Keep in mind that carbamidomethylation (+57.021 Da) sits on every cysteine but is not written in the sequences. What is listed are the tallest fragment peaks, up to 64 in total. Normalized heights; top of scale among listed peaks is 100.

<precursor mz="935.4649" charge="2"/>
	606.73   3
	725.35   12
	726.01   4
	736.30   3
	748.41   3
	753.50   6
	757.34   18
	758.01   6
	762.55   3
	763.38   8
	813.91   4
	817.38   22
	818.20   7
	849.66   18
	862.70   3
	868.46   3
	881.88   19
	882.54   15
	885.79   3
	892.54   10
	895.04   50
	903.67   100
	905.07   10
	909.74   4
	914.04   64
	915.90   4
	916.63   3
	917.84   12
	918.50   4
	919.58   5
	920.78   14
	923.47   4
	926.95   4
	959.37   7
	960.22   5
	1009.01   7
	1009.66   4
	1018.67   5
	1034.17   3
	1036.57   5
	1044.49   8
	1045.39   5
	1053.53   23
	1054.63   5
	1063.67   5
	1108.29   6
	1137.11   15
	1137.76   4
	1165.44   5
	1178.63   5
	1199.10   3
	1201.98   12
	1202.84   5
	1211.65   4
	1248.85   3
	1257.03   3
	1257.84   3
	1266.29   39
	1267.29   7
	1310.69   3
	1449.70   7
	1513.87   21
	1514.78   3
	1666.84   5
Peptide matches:
1. (+43.01)-EALPGTIRGDYGM(+15.99)FVGK | 85%
Formula: C82H128N22O26S | Mass error: +3.3 ppm | Intensity explained: 21% | Organism: Bacillus subtilis | Measured neutral mass: 1868.915 Da
Explained peaks: 725.35 (b_7), 757.34 (y_14²⁺), 813.91 (y_15²⁺), 817.38 (y_7), 818.20 (y_7 M+1), 849.66 (y_16²⁺), 1036.57 (b_10-NH3), 1053.53 (b_10), 1054.63 (b_10 M+1), 1513.87 (y_14), 1514.78 (y_14 M+1), 1666.84 (b_15)

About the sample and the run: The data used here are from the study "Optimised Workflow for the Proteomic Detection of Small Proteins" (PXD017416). Organism of origin: Bacillus subtilis subsp. subtilis str. 168. The sample: strain: 168 trp+; material: cells; extract: Lys-C digest; method: LTQ Orbitrap Elite, CID. Fragmentation used: CID. Fragment masses are of low resolution, good to about 0.5 m/z.